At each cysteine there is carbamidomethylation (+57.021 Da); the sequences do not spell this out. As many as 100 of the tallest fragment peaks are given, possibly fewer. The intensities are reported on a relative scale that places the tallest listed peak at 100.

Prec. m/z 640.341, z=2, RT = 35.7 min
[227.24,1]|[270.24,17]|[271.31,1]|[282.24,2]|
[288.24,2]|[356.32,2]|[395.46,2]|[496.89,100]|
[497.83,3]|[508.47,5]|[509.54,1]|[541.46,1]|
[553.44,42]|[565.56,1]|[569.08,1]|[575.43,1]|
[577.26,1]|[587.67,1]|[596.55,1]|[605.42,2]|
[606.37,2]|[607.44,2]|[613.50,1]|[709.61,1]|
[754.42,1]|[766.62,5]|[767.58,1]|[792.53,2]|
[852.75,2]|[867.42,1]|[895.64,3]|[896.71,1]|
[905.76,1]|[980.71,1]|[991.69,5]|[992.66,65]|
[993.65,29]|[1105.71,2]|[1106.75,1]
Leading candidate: SSLPEEELIEK(+6.02) (0.99)
PTMs: a heavy SILAC label on K11
Molecular formula: C49[13C]6H92N12O22
Backbone bonds with an ion: 7 of 10
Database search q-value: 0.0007
From protein: D-3-phosphoglycerate dehydrogenase 1 (SER3, P40054)
Residues: 87-97
Residues whose order the peaks leave open: E10-K11
Fragment assignments: b3-H2O at 270.24 | y2 at 282.24 | y3 at 395.46 | y8^2 at 496.89 | y4 at 508.47 | y4 M+1 at 509.54 | y9^2 at 553.44 | y6 at 766.62 | y6 M+1 at 767.58 | y7 at 895.64 | y7 M+1 at 896.71 | y8 at 992.66 | y8 M+1 at 993.65

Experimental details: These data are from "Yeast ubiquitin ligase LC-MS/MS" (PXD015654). Sample from Saccharomyces cerevisiae. Recorded for this sample: material: cells; medium: synthetic complete medium (SILAC light/heavy); time: early logarithmic phase. Enzyme: trypsin. Fragmentation by CID; spectra measured on LTQ Orbitrap Velos. Fragment masses are of low resolution, good to about 0.5 m/z.